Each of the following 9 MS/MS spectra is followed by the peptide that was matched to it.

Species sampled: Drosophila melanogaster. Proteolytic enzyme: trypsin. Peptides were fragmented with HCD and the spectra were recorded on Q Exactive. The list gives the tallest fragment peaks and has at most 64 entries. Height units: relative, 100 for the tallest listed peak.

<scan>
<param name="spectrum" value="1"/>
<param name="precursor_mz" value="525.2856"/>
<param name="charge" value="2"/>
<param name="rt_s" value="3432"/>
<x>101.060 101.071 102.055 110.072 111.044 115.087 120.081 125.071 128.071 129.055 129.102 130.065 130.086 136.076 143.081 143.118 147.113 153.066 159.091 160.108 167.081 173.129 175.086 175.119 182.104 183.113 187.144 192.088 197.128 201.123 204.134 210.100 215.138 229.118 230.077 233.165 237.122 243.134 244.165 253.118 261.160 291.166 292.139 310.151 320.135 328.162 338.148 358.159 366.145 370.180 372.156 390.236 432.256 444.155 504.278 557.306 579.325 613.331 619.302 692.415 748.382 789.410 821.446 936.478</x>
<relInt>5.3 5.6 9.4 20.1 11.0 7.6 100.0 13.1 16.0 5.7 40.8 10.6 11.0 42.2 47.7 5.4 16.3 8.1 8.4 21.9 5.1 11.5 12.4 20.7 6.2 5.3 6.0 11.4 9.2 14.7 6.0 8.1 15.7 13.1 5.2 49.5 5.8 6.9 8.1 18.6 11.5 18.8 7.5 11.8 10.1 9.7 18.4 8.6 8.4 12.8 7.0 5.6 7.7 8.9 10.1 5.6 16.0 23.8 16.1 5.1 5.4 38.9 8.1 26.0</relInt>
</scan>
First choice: IFGIDNVSGK
Confidence: 99%
PTMs: none
Molecular formula: C47H76N12O15
Bonds covered: 8 of 9
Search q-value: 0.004
Labelled peaks:
- imm. F, 120.081
- y1-H2O, 129.102
- y1-NH3, 130.086
- y1, 147.113
- y2, 204.134
- a2, 233.165
- b2, 261.160
- y3, 291.166
- y4, 390.236
- y5, 504.278
- y6, 619.302
- y8, 789.410
- y9, 936.478

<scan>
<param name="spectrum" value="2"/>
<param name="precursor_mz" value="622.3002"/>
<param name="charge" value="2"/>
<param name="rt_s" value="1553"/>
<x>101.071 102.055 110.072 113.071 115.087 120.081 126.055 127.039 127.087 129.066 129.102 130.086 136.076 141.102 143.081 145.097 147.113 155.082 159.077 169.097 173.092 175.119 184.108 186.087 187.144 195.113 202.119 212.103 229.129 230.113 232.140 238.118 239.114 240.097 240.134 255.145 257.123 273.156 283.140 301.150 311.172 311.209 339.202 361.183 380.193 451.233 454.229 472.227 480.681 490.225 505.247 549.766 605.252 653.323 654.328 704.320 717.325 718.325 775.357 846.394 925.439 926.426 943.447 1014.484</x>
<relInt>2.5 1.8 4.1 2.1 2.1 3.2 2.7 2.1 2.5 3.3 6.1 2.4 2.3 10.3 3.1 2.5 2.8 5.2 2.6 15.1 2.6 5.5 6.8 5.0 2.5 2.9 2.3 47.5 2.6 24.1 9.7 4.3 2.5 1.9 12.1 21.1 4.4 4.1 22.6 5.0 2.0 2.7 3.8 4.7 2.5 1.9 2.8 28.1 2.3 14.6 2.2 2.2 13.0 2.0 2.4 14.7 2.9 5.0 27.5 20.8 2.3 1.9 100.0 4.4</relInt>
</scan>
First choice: AGTAPAAVDEEGR
Confidence: 99%
PTMs: none
Molecular formula: C50H82N16O21
Bonds covered: 11 of 12
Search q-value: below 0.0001
Organism: Drosophila melanogaster
Labelled peaks:
- a2, 101.071
- imm. E, 102.055
- int(AA-CO), 115.087
- b2, 129.066
- int(AP-CO), 141.102
- int(AA), 143.081
- int(TA-CO), 145.097
- int(TA-H2O), 155.082
- int(GT), 159.077
- int(AP), 169.097
- int(TA), 173.092
- y1, 175.119
- a3, 202.119
- b3-H2O, 212.103
- b3, 230.113
- y2, 232.140
- int(APA), 240.134
- a4, 273.156
- b4-H2O, 283.140
- b4, 301.150
- int(APAA), 311.172
- int(PAAV), 339.202
- y3, 361.183
- b5-H2O, 380.193
- b6-H2O, 451.233
- int(PAAVD), 454.229
- y9^2, 472.227
- y4, 490.225
- y5, 605.252
- y6, 704.320
- y7, 775.357
- y8, 846.394
- y9-H2O, 925.439
- y9-NH3, 926.426
- y9, 943.447
- y10, 1014.484

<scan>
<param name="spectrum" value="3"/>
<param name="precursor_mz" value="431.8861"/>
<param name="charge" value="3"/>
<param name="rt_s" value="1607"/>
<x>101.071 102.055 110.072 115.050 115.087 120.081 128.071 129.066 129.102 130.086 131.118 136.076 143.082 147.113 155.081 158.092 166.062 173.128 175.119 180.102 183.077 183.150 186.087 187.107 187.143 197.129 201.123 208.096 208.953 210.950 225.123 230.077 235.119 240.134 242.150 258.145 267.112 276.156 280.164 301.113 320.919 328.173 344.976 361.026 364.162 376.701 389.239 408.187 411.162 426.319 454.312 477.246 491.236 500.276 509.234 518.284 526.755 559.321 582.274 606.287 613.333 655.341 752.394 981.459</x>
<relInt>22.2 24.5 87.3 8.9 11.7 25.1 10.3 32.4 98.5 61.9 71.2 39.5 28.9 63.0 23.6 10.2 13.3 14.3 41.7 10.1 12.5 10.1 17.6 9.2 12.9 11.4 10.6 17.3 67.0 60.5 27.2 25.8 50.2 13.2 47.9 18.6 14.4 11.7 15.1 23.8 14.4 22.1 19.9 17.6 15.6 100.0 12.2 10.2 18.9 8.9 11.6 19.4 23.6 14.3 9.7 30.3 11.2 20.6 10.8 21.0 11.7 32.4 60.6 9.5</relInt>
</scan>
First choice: LQAGGDPHELEK
Confidence: 99%
PTMs: none
Molecular formula: C55H88N16O20
Bonds covered: 8 of 11
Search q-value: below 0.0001
Organism: Drosophila melanogaster
Labelled peaks:
- imm. Q, 101.071
- imm. E, 102.055
- imm. H, 110.072
- y1-H2O, 129.102
- y1-NH3, 130.086
- y1, 147.113
- int(AGG), 186.087
- b2-NH3, 225.123
- int(GGD), 230.077
- b2, 242.150
- y2-H2O, 258.145
- y2, 276.156
- int(AGGD), 301.113
- y5^2, 328.173
- int(PHE), 364.162
- y6^2, 376.701
- y3, 389.239
- int(PHEL), 477.246
- y9^2, 491.236
- y4-H2O, 500.276
- int(HELE), 509.234
- y4, 518.284
- y10^2, 526.755
- y11-NH3^2, 582.274
- int(PHELE), 606.287
- y5, 655.341
- y6, 752.394
- y9, 981.459

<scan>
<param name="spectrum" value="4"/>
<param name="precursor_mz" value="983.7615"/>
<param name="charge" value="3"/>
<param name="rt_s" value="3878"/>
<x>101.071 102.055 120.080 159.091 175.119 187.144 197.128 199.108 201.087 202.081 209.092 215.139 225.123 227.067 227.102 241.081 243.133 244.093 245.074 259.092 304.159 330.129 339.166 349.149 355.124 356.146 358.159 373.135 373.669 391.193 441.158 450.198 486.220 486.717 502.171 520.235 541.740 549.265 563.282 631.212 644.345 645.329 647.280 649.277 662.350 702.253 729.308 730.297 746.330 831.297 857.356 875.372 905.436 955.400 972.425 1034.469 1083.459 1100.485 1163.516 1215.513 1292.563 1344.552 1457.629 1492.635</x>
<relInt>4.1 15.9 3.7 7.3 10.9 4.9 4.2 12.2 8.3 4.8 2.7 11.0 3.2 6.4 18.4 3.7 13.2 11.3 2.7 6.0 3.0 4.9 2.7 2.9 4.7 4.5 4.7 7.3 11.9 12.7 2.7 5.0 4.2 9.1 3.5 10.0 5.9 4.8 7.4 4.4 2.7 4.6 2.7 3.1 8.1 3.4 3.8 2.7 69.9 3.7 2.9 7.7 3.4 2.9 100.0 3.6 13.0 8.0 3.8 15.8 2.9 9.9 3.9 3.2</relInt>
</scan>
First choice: ITSNFVNEEEEAELEDQPEPEESER
Confidence: 99%
PTMs: none
Molecular formula: C122H185N31O54
Bonds covered: 19 of 24
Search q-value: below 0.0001
Organism: Drosophila melanogaster
Labelled peaks:
- imm. Q, 101.071
- imm. E, 102.055
- imm. F, 120.080
- y1, 175.119
- a2, 187.144
- b2-H2O, 197.128
- int(PE-CO), 199.108
- int(EA), 201.087
- int(SN), 202.081
- int(PE-H2O), 209.092
- b2, 215.139
- int(EL-H2O), 225.123
- int(ED-H2O), 227.067
- int(PE), 227.102
- int(EE-H2O), 241.081
- int(EL), 243.133
- int(NE), 244.093
- int(ED), 245.074
- int(EE), 259.092
- y2, 304.159
- int(EEA), 330.129
- int(SNF), 349.149
- int(NEE-H2O), 355.124
- int(EPE), 356.146
- int(LED), 358.159
- int(NEE), 373.135
- y6^2, 373.669
- y3, 391.193
- int(TSNF), 450.198
- int(LEDQ), 486.220
- y8^2, 486.717
- y4, 520.235
- y9-H2O^2, 541.740
- b5, 563.282
- b6-H2O, 644.345
- b6-NH3, 645.329
- y5, 649.277
- b6, 662.350
- y6-NH3, 729.308
- y6, 746.330
- y7-H2O, 857.356
- y7, 875.372
- b8, 905.436
- y8-NH3, 955.400
- y8, 972.425
- b9, 1034.469
- y9-NH3, 1083.459
- y9, 1100.485
- b10, 1163.516
- y10, 1215.513
- b11, 1292.563
- y11, 1344.552
- y12, 1457.629
- b13, 1492.635

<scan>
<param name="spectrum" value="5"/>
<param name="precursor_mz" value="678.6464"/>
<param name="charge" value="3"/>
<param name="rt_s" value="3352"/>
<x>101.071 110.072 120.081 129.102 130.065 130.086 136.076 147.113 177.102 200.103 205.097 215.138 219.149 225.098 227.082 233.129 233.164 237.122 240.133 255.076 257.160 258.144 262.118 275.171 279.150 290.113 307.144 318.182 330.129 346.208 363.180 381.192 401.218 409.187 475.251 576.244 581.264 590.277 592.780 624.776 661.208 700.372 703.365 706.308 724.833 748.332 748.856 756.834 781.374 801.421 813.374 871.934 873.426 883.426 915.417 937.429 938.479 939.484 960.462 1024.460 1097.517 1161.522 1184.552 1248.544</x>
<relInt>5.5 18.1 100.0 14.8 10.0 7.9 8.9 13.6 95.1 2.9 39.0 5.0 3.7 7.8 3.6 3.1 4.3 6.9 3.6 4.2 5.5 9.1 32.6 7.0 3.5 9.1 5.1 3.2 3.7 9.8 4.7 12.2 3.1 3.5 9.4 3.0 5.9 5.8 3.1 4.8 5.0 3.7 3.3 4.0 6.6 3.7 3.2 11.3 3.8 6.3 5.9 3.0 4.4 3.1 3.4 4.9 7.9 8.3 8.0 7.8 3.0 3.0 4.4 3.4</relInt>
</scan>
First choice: GFGFITYSHSSM(ox)IDEAQK
Confidence: 99%
PTMs: oxidation on M12
Molecular formula: C90H132N22O30S
Bonds covered: 15 of 17
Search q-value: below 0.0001
Labelled peaks:
- imm. Q, 101.071
- imm. H, 110.072
- imm. F, 120.081
- y1-H2O, 129.102
- y1-NH3, 130.086
- imm. Y, 136.076
- y1, 147.113
- a2, 177.102
- int(AQ), 200.103
- b2, 205.097
- int(IT), 215.138
- int(SH), 225.098
- y2-H2O, 257.160
- y2-NH3, 258.144
- b3, 262.118
- y2, 275.171
- int(GFI), 318.182
- y3, 346.208
- a4, 381.192
- b4, 409.187
- y4, 475.251
- y10^2, 581.264
- y5, 590.277
- y11-CH4SO^2, 592.780
- y11^2, 624.776
- y6, 703.365
- y12^2, 706.308
- y13-CH4SO^2, 724.833
- y13^2, 756.834
- y14-CH4SO^2, 781.374
- y14^2, 813.374
- y8-CH4SO, 873.426
- y16-CH4SO^2, 883.426
- y16^2, 915.417
- y8, 937.429
- y9-CH4SO, 960.462
- y9, 1024.460
- y10-CH4SO, 1097.517
- y10, 1161.522
- y11-CH4SO, 1184.552
- y11, 1248.544

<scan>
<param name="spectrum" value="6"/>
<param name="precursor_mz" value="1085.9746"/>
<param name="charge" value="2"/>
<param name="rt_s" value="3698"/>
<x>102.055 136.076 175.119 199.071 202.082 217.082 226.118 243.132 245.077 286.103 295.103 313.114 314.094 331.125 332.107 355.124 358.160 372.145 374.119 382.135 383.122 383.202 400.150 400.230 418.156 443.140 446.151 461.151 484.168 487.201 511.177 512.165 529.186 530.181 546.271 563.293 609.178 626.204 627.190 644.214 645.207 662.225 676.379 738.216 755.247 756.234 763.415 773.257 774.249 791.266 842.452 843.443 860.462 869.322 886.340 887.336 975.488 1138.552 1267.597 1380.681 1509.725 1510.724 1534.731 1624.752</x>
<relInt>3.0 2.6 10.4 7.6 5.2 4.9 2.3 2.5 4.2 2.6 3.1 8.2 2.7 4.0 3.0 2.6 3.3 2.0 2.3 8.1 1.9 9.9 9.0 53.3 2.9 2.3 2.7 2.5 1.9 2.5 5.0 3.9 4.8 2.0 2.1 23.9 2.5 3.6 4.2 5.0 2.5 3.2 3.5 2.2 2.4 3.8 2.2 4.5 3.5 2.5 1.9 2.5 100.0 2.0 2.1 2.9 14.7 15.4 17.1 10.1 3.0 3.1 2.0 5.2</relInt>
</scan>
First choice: ESNSEDELEYDPSLYPQR
Confidence: 99%
PTMs: none
Molecular formula: C92H135N23O38
Bonds covered: 15 of 17
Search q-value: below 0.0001
Labelled peaks:
- a1, 102.055
- imm. Y, 136.076
- y1, 175.119
- b2-H2O, 199.071
- int(SN), 202.082
- b2, 217.082
- int(PQ), 226.118
- int(EL), 243.132
- int(ED), 245.077
- b3-H2O, 313.114
- b3, 331.125
- int(SED), 332.107
- int(DEL), 358.160
- int(EDE), 374.119
- y3-NH3, 383.202
- b4-H2O, 400.150
- y3, 400.230
- b4, 418.156
- int(NSED), 446.151
- int(SEDE), 461.151
- int(EDEL), 487.201
- b5-H2O, 529.186
- y4-NH3, 546.271
- y4, 563.293
- b6-H2O, 644.214
- b6, 662.225
- y5, 676.379
- y6, 763.415
- b7-H2O, 773.257
- b7-NH3, 774.249
- b7, 791.266
- y7-H2O, 842.452
- y7-NH3, 843.443
- y7, 860.462
- b8-H2O, 886.340
- y8, 975.488
- y9, 1138.552
- y10, 1267.597
- y11, 1380.681
- y12, 1509.725
- y12+i, 1510.724
- y13, 1624.752

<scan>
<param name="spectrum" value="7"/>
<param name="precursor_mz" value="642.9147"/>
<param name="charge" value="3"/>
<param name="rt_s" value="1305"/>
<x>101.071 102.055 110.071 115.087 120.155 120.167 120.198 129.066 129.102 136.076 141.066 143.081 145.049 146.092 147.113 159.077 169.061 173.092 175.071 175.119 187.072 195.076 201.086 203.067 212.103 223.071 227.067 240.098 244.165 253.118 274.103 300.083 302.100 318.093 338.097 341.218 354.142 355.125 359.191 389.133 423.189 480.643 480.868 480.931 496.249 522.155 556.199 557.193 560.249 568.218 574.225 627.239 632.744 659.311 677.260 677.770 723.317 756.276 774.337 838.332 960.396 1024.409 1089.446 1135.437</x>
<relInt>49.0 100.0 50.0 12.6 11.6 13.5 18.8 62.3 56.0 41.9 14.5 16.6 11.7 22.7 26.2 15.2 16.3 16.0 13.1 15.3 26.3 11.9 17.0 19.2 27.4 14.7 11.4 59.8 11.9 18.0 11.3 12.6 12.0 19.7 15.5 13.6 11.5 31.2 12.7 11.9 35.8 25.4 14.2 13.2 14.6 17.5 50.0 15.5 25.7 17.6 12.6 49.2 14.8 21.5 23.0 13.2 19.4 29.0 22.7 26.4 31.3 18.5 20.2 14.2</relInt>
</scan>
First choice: QQDSDAEEGEDYHM(ox)EK
Confidence: 90%
PTMs: oxidation on M14
Molecular formula: C76H111N21O36S
Bonds covered: 7 of 15
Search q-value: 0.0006
Organism: Drosophila melanogaster
Labelled peaks:
- a1, 101.071
- imm. E, 102.055
- imm. H, 110.071
- y1-H2O, 129.102
- imm. Y, 136.076
- y1, 147.113
- int(DA-CO), 159.077
- int(AE-CO), 173.092
- int(DS-CO), 175.071
- int(DA), 187.072
- int(AE), 201.086
- int(DS), 203.067
- y3^2, 212.103
- b2-NH3, 240.098
- int(SDA), 274.103
- int(DSD-H2O), 300.083
- int(GED), 302.100
- int(DSD), 318.093
- b3-H2O, 354.142
- b3-NH3, 355.125
- y3-CH4SO, 359.191
- y3, 423.189
- y4-CH4SO, 496.249
- b5-H2O, 556.199
- b5-NH3, 557.193
- y4, 560.249
- y9-H2O^2, 568.218
- b6-H2O, 627.239
- y10-H2O^2, 632.744
- y5-CH4SO, 659.311
- y11^2, 677.260
- y5, 723.317
- b7-H2O, 756.276
- y6-CH4SO, 774.337
- y6, 838.332
- y8, 1024.409
- y9-CH4SO, 1089.446
- y9-H2O, 1135.437

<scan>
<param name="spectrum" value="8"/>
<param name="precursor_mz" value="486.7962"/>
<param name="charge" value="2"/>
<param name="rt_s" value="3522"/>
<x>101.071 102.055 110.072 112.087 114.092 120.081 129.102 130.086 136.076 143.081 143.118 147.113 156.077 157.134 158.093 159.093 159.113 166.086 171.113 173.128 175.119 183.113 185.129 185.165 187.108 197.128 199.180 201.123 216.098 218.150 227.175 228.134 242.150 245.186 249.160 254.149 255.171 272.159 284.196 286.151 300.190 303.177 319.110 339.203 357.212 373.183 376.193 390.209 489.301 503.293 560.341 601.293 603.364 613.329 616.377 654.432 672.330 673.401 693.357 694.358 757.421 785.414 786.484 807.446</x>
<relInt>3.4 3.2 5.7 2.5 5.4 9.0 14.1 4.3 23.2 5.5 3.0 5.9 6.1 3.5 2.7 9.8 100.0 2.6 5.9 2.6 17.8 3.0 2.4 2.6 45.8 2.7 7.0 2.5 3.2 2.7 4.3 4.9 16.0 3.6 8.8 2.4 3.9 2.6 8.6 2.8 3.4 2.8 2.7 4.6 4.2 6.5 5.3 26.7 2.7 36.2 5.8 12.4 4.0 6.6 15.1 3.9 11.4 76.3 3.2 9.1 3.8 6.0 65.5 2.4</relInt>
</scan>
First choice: SVLGLISQR
Confidence: 99%
PTMs: none
Molecular formula: C42H77N13O13
Bonds covered: 7 of 8
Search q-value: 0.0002
Labelled peaks:
- imm. Q, 101.071
- imm. R-NH3, 112.087
- int(LG-CO), 143.118
- y1-NH3, 158.093
- a2, 159.113
- int(LG), 171.113
- int(IS-CO), 173.128
- y1, 175.119
- int(IS-H2O), 183.113
- b2, 187.108
- int(LI-CO), 199.180
- int(IS), 201.123
- int(SQ), 216.098
- int(LI), 227.175
- int(LGL), 284.196
- y2-NH3, 286.151
- b3, 300.190
- y2, 303.177
- b4-H2O, 339.203
- b4, 357.212
- y3-NH3, 373.183
- y3, 390.209
- y4, 503.293
- y5, 616.377
- y6, 673.401
- y7, 786.484

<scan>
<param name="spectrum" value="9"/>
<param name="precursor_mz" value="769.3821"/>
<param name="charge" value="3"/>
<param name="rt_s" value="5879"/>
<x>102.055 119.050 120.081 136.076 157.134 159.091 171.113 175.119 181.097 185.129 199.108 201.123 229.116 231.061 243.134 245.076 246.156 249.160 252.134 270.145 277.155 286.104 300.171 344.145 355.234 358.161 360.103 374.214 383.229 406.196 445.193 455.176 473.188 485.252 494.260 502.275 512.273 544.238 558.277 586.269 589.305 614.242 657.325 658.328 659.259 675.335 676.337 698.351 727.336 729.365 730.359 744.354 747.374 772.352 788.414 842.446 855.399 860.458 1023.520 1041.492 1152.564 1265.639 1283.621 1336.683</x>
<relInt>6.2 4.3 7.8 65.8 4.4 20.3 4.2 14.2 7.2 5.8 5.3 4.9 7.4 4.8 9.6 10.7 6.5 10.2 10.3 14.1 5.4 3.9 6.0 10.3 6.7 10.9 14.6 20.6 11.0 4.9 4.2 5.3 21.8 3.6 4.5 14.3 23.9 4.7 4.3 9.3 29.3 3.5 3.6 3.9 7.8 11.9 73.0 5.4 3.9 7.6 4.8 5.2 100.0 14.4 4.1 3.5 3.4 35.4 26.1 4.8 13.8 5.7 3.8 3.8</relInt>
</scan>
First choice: LDDELWPTALEYLASSQGAAR
Confidence: 99%
PTMs: none
Molecular formula: C102H156N26O35
Bonds covered: 17 of 20
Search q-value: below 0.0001
Organism: Drosophila melanogaster
Labelled peaks:
- imm. E, 102.055
- imm. Y, 136.076
- int(AL-CO), 157.134
- imm. W, 159.091
- int(PT-CO), 171.113
- y1, 175.119
- int(PT-H2O), 181.097
- int(AL), 185.129
- int(PT), 199.108
- a2, 201.123
- b2, 229.116
- int(DD), 231.061
- int(EL), 243.134
- int(DE), 245.076
- y2, 246.156
- int(YL-CO), 249.160
- int(PTA-H2O), 252.134
- int(PTA), 270.145
- int(YL), 277.155
- int(LW), 300.171
- b3, 344.145
- int(DEL), 358.161
- int(DDE), 360.103
- y4, 374.214
- int(PTAL), 383.229
- int(LEY), 406.196
- a4, 445.193
- b4-H2O, 455.176
- b4, 473.188
- y5-NH3, 485.252
- y5, 502.275
- int(PTALE), 512.273
- int(DELW), 544.238
- a5, 558.277
- b5, 586.269
- y6, 589.305
- y7-H2O, 658.328
- int(PTALEY), 675.335
- y7, 676.337
- y8-H2O, 729.365
- a6, 744.354
- y8, 747.374
- b6, 772.352
- y9-H2O, 842.446
- y9, 860.458
- y10, 1023.520
- b9, 1041.492
- y11, 1152.564
- y12, 1265.639
- b11, 1283.621
- y13, 1336.683